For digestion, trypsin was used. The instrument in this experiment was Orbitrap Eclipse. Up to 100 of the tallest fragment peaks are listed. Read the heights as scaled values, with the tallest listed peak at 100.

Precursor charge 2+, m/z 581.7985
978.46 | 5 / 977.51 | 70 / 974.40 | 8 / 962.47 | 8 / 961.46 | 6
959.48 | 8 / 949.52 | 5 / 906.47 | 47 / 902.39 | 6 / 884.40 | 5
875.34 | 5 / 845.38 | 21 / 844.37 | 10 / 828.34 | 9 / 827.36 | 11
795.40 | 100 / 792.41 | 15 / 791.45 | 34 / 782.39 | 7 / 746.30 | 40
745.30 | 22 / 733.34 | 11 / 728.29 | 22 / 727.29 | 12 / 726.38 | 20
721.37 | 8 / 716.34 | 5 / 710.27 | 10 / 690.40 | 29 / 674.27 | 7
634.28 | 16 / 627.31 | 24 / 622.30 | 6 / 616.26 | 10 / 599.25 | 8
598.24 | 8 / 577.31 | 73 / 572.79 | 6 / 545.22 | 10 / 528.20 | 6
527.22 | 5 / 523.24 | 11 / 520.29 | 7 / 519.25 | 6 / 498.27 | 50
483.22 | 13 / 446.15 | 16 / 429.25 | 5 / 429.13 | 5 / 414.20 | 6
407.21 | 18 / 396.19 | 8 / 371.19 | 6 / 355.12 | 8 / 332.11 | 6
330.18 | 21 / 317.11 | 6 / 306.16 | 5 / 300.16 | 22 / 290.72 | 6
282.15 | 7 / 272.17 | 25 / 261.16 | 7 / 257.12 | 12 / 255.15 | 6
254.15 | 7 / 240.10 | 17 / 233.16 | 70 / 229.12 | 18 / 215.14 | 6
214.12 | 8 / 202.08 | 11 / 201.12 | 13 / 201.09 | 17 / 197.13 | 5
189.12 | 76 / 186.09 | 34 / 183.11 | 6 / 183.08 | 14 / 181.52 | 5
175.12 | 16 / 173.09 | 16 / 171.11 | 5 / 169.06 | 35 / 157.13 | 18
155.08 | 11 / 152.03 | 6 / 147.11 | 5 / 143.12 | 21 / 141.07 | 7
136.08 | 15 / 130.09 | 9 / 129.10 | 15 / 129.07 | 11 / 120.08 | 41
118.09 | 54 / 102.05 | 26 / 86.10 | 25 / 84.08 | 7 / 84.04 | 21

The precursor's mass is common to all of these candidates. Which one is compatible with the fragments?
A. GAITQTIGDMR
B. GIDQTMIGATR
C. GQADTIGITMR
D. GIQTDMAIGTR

GQADTIGITMR, candidate C. b and y ions that find a matching peak: 3 for A, 3 for B, 11 for C and 2 for D.

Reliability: confident, 99%
What each peak is: 577.31 (y5), 977.51 (y9), 906.47 (y8), 169.06 (b2-17), 791.45 (y7), 186.09 (b2), 690.40 (y6), 86.10 (imm L/I), 84.04 (imm Q-17), 407.21 (y3), 240.10 (b3-17), 175.12 (y1), 257.12 (b3), 355.12 (b4-17), 520.29 (y4), 572.79 (parent-18^2+), 306.16 (y2)
Likely also present: EAVNSDEVEAV, charge 2, m/z 581.27; its peaks: 118.09 (y1), 189.12 (y2), 201.09 (b2), 300.16 (b3), 414.20 (b4), 616.26 (b6), 745.30 (b7), 844.37 (b8)